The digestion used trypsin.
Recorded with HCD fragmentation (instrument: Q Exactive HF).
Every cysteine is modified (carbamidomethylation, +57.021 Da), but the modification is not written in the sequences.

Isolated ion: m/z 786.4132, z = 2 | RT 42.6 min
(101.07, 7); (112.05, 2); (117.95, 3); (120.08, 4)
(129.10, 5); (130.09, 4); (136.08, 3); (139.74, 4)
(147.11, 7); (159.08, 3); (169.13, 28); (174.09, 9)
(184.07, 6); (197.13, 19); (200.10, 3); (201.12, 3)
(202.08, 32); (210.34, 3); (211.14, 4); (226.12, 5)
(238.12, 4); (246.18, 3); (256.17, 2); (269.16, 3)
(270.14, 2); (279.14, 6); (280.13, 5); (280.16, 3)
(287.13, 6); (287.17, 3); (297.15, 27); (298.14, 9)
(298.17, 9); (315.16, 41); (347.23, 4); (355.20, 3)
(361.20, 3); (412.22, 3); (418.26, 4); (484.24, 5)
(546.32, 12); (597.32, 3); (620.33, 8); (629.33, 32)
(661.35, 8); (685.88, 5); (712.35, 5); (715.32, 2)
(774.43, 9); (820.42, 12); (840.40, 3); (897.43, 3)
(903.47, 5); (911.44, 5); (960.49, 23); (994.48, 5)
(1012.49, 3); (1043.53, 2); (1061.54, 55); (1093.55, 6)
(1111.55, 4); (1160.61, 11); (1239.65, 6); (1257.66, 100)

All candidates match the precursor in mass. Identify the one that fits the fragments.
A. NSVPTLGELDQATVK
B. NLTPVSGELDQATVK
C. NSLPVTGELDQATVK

C, sequence NSLPVTGELDQATVK. Count the b and y ions that match: 11 for A, 9 for B and 17 for C.

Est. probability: 99%
Annotated peaks:
m/z 147.11: y1
m/z 246.18: y2
m/z 347.23: y3
m/z 418.26: y4
m/z 546.32: y5
m/z 661.35: y6
m/z 774.43: y7
m/z 903.47: y8
m/z 960.49: y9
m/z 1061.54: y10
m/z 1160.61: y11
m/z 1257.66: y12
m/z 629.33: y12++
m/z 685.88: y13++
m/z 202.08: b2
m/z 315.16: b3
m/z 412.22: b4
m/z 129.10: y1-H2O
m/z 130.09: y1-NH3
m/z 1043.53: y10-H2O
m/z 1239.65: y12-H2O
m/z 620.33: y12-H2O++
m/z 184.07: b2-H2O
m/z 297.15: b3-H2O
m/z 298.14: b3-NH3
m/z 174.09: a2
m/z 287.17: a3
m/z 159.08: TG internal
m/z 169.13: PV-CO internal
m/z 197.13: PV internal
m/z 200.10: QA internal
m/z 201.12: SL internal
m/z 211.14: LP internal
m/z 280.16: SLP-H2O internal
m/z 298.17: SLP internal
m/z 355.20: PVTG internal
m/z 484.24: PVTGE internal
m/z 597.32: PVTGEL internal
m/z 101.07: Imm-Q